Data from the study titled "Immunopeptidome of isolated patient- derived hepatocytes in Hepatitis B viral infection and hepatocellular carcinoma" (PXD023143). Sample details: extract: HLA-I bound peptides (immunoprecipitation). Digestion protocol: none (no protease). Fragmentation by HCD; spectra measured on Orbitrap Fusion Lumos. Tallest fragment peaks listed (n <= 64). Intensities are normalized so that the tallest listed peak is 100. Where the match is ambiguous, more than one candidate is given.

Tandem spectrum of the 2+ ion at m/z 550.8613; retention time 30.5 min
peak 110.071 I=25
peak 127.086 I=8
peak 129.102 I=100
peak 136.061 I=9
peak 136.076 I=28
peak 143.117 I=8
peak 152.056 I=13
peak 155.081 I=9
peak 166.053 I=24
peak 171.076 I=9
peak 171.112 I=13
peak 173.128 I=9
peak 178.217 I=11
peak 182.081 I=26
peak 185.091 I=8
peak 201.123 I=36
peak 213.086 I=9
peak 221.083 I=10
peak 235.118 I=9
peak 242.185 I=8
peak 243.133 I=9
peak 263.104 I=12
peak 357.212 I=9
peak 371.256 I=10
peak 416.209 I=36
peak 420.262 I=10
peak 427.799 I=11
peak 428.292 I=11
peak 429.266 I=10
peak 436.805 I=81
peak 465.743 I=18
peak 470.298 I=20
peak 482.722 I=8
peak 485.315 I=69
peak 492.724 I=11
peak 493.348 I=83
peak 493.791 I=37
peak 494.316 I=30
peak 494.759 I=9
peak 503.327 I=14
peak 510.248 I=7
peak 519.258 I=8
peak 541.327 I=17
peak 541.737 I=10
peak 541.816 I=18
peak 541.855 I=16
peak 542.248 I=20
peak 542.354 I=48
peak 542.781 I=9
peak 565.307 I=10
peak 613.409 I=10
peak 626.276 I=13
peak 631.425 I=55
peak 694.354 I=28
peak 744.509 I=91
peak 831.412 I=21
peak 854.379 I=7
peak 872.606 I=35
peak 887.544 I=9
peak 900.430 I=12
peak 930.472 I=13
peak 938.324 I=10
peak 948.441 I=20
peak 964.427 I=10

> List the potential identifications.
DLKIKRSKL (confidence 99%)

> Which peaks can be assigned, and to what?
- 201.123: a2
- 242.185: y2-H2O
- 357.212: b3
- 427.799: y7-H2O++
- 428.292: y7-NH3++
- 436.805: y7++
- 470.298: b4
- 485.315: b8++
- 493.348: y8++
- 503.327: y4
- 541.855: precursor-H2O++
- 613.409: y5-H2O
- 631.425: y5
- 744.509: y6
- 872.606: y7

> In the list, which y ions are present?
y4, y5, y6, y7 and y8.

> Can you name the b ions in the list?
b3, b4 and b8.

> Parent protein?
Activating signal cointegrator 1 complex subunit 3 (ASCC3, Q8N3C0), residues 28 to 36.

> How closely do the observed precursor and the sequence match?
theoretical_mz=550.8611; error=+0.3 ppm.